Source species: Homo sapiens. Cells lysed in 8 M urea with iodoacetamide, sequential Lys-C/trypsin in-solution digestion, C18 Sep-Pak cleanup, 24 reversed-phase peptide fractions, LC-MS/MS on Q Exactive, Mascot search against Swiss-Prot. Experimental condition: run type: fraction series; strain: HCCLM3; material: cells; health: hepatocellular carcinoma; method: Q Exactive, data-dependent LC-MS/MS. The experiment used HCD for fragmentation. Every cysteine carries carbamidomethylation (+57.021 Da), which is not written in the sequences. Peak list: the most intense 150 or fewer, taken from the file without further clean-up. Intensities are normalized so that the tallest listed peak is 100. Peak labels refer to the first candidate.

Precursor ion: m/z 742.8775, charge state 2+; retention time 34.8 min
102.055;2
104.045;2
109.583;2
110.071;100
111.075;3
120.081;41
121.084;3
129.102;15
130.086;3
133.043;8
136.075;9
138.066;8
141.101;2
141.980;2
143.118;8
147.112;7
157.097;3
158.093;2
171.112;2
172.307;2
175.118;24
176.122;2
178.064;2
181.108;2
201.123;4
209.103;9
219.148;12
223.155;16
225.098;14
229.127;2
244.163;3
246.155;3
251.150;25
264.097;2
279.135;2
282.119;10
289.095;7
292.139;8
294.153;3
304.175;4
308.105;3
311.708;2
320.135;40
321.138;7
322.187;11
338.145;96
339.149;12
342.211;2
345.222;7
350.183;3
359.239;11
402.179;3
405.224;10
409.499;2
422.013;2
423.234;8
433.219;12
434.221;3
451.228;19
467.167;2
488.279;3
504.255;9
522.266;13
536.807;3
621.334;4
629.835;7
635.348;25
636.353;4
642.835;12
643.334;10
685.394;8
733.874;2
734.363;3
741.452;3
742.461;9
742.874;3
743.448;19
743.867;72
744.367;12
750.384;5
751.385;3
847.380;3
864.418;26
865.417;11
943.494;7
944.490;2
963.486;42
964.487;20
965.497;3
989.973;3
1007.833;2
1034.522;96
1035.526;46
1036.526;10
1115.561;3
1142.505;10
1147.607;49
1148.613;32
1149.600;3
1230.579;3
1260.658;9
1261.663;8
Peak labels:
| m/z | ion |
|---|---|
| 175.118 | y1+ +R |
| 246.155 | y2+ +A |
| 359.239 | y3+ +L |
| 488.279 | y4+ +E |
| 635.348 | y5+ +F |
| 864.418 | y7+ +ND |
| 963.486 | y8+ +V |
| 1034.522 | y9+ +A |
| 1147.607 | y10+ +L |
| 642.835 | y11++ +H |
| 338.145 | b3+ +EAH |
| 451.228 | b4+ +L |
| 522.266 | b5+ +A |
| 621.334 | b6+ +V |
| 158.093 | y1-NH3+ |
| 229.127 | y2-NH3+ |
| 342.211 | y3-NH3+ |
| 320.135 | b3-H2O+ |
| 433.219 | b4-H2O+ |
| 504.255 | b5-H2O+ |
| 102.055 | a1+ |
| 423.234 | a4+ |
| 733.874 | precursor-H2O++ |
| 734.363 | precursor-NH3++ |
| 742.874 | precursor++ |
| 143.118 | AV-CO internal |
| 171.112 | AV internal |
| 181.108 | AH-CO internal |
| 209.103 | AH internal |
| 223.155 | HL-CO internal |
| 251.150 | HL internal |
| 322.187 | AHL internal |
| 110.071 | imm. H |
| 120.081 | imm. F |
| 111.075 | imm. H 13C |
| 121.084 | imm. F 13C |
| 176.122 | y1+ 13C |
| 321.138 | b3-H2O+ 13C |
| 339.149 | b3+ 13C |
| 434.221 | b4-H2O+ 13C |
| 636.353 | y5+ 13C |
| 643.334 | y11++ 13C |
| 865.417 | y7+ 13C |
| 964.487 | y8+ 13C |
| 965.497 | y8+ 13C2 |
| 1035.526 | y9+ 13C |
| 1036.526 | y9+ 13C2 |
| 1148.613 | y10+ 13C |
Proposed sequence: EAHLAVNDFELAR
Est. probability: 0.99
PTMs: none; Molecular formula: C65H101N19O21; Mass error: -1.0 ppm; Share of listed intensity explained: 71%; Backbone bonds with an ion: 10 of 12